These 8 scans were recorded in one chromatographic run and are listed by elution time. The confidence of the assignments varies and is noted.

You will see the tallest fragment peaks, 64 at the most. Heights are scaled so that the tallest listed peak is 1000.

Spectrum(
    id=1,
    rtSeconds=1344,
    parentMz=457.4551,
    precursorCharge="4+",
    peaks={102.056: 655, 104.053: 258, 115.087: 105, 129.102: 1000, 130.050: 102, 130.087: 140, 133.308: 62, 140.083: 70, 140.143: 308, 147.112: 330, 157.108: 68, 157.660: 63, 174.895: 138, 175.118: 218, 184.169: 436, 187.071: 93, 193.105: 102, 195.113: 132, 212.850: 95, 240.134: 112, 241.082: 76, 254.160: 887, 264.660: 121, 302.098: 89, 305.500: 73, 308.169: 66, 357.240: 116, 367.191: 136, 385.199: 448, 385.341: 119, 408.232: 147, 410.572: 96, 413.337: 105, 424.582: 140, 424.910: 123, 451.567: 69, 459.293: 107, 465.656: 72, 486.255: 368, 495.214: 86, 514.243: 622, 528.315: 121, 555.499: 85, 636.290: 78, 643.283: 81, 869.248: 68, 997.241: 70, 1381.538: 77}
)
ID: RPMEEDGEEKS[+79.9663]PSKK
Estimated probability: 95%
Other contenders: none
Matched intensity: 61%; Measured neutral mass: 1825.791 Da
Assignments:
| m/z | ion |
|---|---|
| 102.056 | Imm-E |
| 104.053 | Imm-M |
| 129.102 | y1-H2O |
| 130.087 | y1-NH3 |
| 147.112 | y1 |
| 187.071 | internal-GE |
| 193.105 | b3²⁺ |
| 254.160 | b2 |
| 264.660 | y5-H3PO4²⁺ |
| 302.098 | internal-EDG |
| 367.191 | b3-H2O |
| 385.199 | b3 |
| 459.293 | y4 |
| 486.255 | y9-H3PO4²⁺ |
| 514.243 | b4 |
| 528.315 | y5-H3PO4 |
| 643.283 | b5 |

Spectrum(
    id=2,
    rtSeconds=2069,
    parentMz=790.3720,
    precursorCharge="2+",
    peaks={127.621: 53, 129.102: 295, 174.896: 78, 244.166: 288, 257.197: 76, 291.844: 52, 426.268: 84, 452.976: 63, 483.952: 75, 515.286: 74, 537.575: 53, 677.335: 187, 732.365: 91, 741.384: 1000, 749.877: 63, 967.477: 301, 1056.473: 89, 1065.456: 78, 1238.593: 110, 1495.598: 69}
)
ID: KKEEPSQNDIS[+79.9663]PK
Estimated probability: 85%
Other contenders: none
Matched intensity: 78%; Measured neutral mass: 1578.729 Da
Assignments:
| m/z | ion |
|---|---|
| 129.102 | y1-H2O |
| 244.166 | y2 |
| 257.197 | b2 |
| 426.268 | y4-H3PO4 |
| 515.286 | b4 |
| 677.335 | y12-H3PO4²⁺ |
| 741.384 | parent-H3PO4²⁺ |
| 967.477 | y9-H3PO4 |
| 1065.456 | y9 |
| 1238.593 | b11-H3PO4 |

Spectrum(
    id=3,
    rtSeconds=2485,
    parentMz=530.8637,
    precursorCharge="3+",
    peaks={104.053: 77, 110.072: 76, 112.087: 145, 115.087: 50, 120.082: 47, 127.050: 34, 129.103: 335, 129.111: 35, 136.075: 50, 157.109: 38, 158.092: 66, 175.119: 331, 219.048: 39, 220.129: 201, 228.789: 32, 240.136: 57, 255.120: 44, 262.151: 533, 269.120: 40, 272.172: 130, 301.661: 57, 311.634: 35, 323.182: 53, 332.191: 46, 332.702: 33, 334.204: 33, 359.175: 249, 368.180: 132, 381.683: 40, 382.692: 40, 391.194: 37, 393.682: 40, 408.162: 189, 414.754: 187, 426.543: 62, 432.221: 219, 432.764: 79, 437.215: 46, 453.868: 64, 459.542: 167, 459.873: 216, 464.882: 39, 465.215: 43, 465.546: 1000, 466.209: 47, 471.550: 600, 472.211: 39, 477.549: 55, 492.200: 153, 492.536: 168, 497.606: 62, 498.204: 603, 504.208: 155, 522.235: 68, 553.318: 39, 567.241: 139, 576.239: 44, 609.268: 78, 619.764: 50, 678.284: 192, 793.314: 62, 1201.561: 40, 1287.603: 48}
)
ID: RGRS[+79.9663]YDS[+79.9663]SMESR
Estimated probability: 95%
Other contenders: RGRS[+79.9663]YDSS[+79.9663]MESR - 5%
Localization is not certain.
Matched intensity: 37%; Measured neutral mass: 1589.569 Da
Assignments, assuming the first:
| m/z | ion |
|---|---|
| 104.053 | Imm-M |
| 112.087 | Imm-R-NH3 |
| 136.075 | Imm-Y |
| 157.109 | y1-H2O |
| 158.092 | y1-NH3 |
| 175.119 | y1 |
| 220.129 | b4-H3PO4²⁺ |
| 262.151 | y2 |
| 269.120 | b4²⁺ |
| 301.661 | b5-H3PO4²⁺ |
| 359.175 | b6-H3PO4²⁺ |
| 391.194 | y3 |
| 408.162 | b6²⁺ |
| 498.204 | parent-H3PO4³⁺ |
| 522.235 | y4 |
| 609.268 | y5 |
| 678.284 | y6-H3PO4 |
| 793.314 | y7-H3PO4 |

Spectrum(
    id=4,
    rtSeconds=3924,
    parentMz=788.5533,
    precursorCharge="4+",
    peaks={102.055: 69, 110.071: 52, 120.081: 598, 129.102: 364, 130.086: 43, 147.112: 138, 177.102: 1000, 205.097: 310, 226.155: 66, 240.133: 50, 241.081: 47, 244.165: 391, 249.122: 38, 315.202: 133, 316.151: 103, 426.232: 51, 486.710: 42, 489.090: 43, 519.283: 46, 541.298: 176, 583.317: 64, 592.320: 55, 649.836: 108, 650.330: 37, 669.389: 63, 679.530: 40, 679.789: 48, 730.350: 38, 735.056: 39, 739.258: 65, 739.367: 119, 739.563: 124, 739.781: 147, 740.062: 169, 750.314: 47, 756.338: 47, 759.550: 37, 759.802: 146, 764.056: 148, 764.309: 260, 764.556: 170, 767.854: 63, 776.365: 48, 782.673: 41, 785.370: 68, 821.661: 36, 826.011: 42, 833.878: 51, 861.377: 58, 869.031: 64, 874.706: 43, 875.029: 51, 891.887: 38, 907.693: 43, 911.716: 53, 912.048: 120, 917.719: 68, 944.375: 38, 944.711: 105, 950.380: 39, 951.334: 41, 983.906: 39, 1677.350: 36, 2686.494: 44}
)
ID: GFEEEHKDS[+79.9663]DDDS[+79.9663]SDDEQEKKPEAPK
Estimated probability: 45%
Other contenders: GFEEEHKDS[+79.9663]DDDSS[+79.9663]DDEQEKKPEAPK - 40%
Localization is not certain.
Measured neutral mass: 3150.184 Da
Assignments, assuming the first:
| m/z | ion |
|---|---|
| 102.055 | Imm-E |
| 110.071 | Imm-H |
| 120.081 | Imm-F |
| 129.102 | y1-H2O |
| 130.086 | y1-NH3 |
| 147.112 | y1 |
| 177.102 | a2 |
| 205.097 | b2 |
| 226.155 | y2-H2O |
| 244.165 | y2 |
| 315.202 | y3 |
| 426.232 | y4-H2O |
| 486.710 | b8²⁺ |
| 519.283 | y9-NH3²⁺ |
| 541.298 | y5 |
| 583.317 | y10-H2O²⁺ |
| 592.320 | y10²⁺ |
| 649.836 | y11²⁺ |
| 669.389 | y6 |
| 764.056 | parent-H3PO4⁴⁺ |
| 764.309 | parent-H3PO4⁴⁺ isotope |
| 764.556 | parent-H3PO4⁴⁺ 2nd isotope |
| 785.370 | y14-H3PO4²⁺ |
| 891.887 | y15²⁺ |

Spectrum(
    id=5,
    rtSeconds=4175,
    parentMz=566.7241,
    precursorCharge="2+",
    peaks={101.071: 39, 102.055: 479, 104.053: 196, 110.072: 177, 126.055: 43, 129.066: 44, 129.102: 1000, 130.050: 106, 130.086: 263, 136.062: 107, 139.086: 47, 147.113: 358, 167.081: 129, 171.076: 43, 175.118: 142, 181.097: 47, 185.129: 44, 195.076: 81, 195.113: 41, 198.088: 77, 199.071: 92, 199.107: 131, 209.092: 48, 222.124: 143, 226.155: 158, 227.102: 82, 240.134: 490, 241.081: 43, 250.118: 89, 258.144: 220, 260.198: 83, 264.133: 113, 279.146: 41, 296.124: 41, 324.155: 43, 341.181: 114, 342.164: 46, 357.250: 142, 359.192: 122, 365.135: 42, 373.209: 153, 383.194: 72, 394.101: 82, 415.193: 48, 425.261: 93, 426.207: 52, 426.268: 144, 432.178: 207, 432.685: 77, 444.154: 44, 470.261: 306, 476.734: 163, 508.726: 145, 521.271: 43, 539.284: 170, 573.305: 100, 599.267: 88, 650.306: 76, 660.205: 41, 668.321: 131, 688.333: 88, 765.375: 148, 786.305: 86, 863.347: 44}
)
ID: QSMDM[+15.9949]S[+79.9663]PIK
Estimated probability: 99%
Other contenders: none
Matched intensity: 32%; Measured neutral mass: 1131.434 Da
Assignments:
| m/z | ion |
|---|---|
| 101.071 | a1 |
| 104.053 | Imm-M |
| 129.102 | y1-H2O |
| 130.086 | y1-NH3 |
| 147.113 | y1 |
| 198.088 | b2-H2O |
| 199.071 | b2-NH3 |
| 260.198 | y2 |
| 357.250 | y3 |
| 426.268 | y4-H3PO4 |
| 444.154 | b4-H2O |
| 573.305 | y5-H3PO4 |
| 688.333 | y6-H3PO4 |
| 786.305 | y6 |

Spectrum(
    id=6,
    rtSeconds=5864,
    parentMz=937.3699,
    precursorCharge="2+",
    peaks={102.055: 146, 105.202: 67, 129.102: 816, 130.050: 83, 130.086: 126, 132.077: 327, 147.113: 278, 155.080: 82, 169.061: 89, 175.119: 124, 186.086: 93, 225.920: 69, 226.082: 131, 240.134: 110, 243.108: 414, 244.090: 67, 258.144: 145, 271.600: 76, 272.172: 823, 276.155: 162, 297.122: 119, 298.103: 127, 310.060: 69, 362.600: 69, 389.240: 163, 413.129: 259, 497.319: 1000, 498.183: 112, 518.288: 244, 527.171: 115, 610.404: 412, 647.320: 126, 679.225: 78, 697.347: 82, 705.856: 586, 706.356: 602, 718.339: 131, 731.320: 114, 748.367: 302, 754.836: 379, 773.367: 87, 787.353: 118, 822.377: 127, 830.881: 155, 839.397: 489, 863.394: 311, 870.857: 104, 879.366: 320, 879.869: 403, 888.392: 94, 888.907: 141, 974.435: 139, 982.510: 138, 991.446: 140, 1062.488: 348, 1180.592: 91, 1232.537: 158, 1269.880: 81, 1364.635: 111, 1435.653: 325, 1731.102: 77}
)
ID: QGEDNS[+79.9663]TAQDTEELEK
Estimated probability: 70%
Other contenders: QGEDNST[+79.9663]AQDTEELEK - 25%
Localization is not certain.
Measured neutral mass: 1872.725 Da
Assignments, assuming the first:
| m/z | ion |
|---|---|
| 102.055 | Imm-E |
| 129.102 | y1-H2O |
| 130.086 | y1-NH3 |
| 147.113 | y1 |
| 169.061 | b2-NH3 |
| 186.086 | b2 |
| 258.144 | y2-H2O |
| 276.155 | y2 |
| 297.122 | b3-H2O |
| 298.103 | b3-NH3 |
| 389.240 | y3 |
| 413.129 | b4-NH3 |
| 518.288 | y4 |
| 527.171 | b5-NH3 |
| 647.320 | y5 |
| 731.320 | y13-H3PO4²⁺ |
| 748.367 | y6 |
| 863.394 | y7 |
| 974.435 | y8-NH3 |
| 991.446 | y8 |
| 1062.488 | y9 |
| 1232.537 | y11-H3PO4 |

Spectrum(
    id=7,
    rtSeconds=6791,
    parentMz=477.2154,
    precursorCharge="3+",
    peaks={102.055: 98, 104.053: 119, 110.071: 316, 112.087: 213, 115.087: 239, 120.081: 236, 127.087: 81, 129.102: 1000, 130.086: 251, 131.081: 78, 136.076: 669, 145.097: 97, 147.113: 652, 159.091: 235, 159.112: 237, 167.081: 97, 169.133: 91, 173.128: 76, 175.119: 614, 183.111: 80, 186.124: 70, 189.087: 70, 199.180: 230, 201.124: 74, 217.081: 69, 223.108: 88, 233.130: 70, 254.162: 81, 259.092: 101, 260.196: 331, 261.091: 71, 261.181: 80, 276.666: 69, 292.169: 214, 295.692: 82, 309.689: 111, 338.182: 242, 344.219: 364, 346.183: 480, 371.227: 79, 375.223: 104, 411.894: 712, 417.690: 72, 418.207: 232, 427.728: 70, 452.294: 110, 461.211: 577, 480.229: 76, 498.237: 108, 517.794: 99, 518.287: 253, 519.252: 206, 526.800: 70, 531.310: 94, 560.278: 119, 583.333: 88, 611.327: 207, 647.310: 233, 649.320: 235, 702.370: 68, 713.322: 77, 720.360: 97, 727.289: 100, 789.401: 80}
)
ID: TASLTS[+79.9663]AASVDGNR
Estimated probability: 45%
Other contenders: TASLT[+79.9663]SAASVDGNR - 25%; TAS[+79.9663]LTSAASVDGNR - 10%
Localization is not certain.
Measured neutral mass: 1428.624 Da
Assignments, assuming the first:
| m/z | ion |
|---|---|
| 112.087 | Imm-R-NH3 |
| 145.097 | a2 |
| 175.119 | y1 |
| 346.183 | y3 |
| 461.211 | y4 |
| 480.229 | y10-H3PO4²⁺ |
| 560.278 | y5 |
| 647.310 | y6 |

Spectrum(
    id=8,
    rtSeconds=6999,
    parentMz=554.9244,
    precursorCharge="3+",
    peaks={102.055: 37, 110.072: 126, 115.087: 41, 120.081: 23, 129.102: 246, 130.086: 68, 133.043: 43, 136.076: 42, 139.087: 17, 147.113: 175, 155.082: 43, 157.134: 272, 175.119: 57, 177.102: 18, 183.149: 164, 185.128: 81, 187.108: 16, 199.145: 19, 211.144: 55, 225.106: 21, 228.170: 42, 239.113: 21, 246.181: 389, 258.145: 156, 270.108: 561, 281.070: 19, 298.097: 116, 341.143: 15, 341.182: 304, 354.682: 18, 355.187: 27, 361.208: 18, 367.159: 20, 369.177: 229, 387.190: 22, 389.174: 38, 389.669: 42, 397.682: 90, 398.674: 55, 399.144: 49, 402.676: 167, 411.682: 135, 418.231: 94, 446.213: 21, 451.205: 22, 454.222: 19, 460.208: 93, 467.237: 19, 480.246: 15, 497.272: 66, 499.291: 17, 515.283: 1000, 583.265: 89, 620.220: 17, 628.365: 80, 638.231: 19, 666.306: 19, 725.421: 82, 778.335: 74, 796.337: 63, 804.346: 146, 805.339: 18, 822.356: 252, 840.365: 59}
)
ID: ALC[+57.0215]HTTSS[+79.9663]PLPGDVK
Estimated probability: 60%
Other contenders: ALC[+57.0215]HTTS[+79.9663]SPLPGDVK - 30%; ALC[+57.0215]HTT[+79.9663]SSPLPGDVK - 10%
Localization is not certain.
Measured neutral mass: 1661.751 Da
Assignments, assuming the first:
| m/z | ion |
|---|---|
| 110.072 | Imm-H |
| 129.102 | y1-H2O |
| 130.086 | y1-NH3 |
| 133.043 | Imm-C(cam) |
| 147.113 | y1 |
| 155.082 | internal-PG |
| 157.134 | a2 |
| 183.149 | internal-PL-CO |
| 185.128 | b2 |
| 211.144 | internal-PL |
| 228.170 | y2-H2O |
| 239.113 | internal-HT |
| 246.181 | y2 |
| 258.145 | y5²⁺ |
| 270.108 | internal-PGD |
| 298.097 | internal-C[+57.0215]H |
| 361.208 | y3 |
| 369.177 | internal-PGDV |
| 399.144 | internal-C[+57.0215]HT |
| 418.231 | y4 |
| 480.246 | internal-PLPGD |
| 497.272 | y5-H2O |
| 515.283 | y5 |
| 583.265 | b5 |
| 628.365 | y6 |
| 666.306 | b6-H2O |
| 725.421 | y7 |
| 840.365 | b8-H3PO4 |

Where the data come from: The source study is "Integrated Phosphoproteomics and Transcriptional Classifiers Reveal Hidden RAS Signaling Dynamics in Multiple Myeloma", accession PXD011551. The sample was sourced from Homo sapiens. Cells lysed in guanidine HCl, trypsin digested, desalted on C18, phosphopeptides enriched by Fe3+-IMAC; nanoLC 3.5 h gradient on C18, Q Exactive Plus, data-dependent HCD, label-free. Sample details: health: multiple myeloma; strain: AMO-1; extract: phosphopeptide enrichment (Fe3+-IMAC). Digestion was done with trypsin. Acquisition: HCD on Q Exactive Plus.